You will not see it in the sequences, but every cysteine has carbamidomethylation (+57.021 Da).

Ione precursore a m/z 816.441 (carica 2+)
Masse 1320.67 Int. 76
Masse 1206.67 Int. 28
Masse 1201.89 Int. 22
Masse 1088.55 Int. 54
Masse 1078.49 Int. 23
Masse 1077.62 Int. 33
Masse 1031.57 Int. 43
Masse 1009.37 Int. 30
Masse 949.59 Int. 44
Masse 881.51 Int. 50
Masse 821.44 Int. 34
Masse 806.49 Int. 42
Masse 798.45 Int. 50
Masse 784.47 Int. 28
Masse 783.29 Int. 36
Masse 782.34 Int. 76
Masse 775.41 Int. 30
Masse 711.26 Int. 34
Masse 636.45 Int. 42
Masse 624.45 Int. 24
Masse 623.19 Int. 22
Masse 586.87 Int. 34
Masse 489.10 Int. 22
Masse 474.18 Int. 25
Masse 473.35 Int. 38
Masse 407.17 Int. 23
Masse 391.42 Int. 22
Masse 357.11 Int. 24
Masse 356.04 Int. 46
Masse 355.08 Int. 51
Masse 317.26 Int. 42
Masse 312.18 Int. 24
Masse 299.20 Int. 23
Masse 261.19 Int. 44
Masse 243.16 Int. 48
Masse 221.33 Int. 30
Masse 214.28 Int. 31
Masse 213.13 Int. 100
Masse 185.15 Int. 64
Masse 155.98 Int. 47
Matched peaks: {"y3 +AVK": 317.26, "y5 +GV": 473.35, "y6 +Y": 636.45, "y8 +NA": 821.44, "y9 +Q": 949.59, "y10 +Q": 1077.62, "y11 +E": 1206.67, "y12 +N": 1320.67, "b2 +VL": 213.13, "b3 +V": 312.18, "y3-H2O": 299.20, "a2": 185.15, "y10 M+1": 1078.49}
First choice: VLVNEQQNAYGVAVK
Chance of being right: 99%
Modified residues: none; Formula: C72H118N20O23; Matched intensity: 37%; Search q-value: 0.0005; Protein: Inactive all-trans-retinol 13,14-reductase (retsatl, B0S6C5); Residues: 317-331; Protein's organism: Danio rerio; Precursor neutral mass: 1630.867 Da; Order not shown by the fragments: V1-L2, N8-A9, G11-V12, A13-K15

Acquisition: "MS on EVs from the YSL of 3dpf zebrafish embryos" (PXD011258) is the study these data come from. Source species: Danio rerio. Cleavage enzyme: trypsin. Fragmentation by HCD; spectra measured on LTQ Orbitrap. The fragment scans are low resolution (about ±0.5 m/z).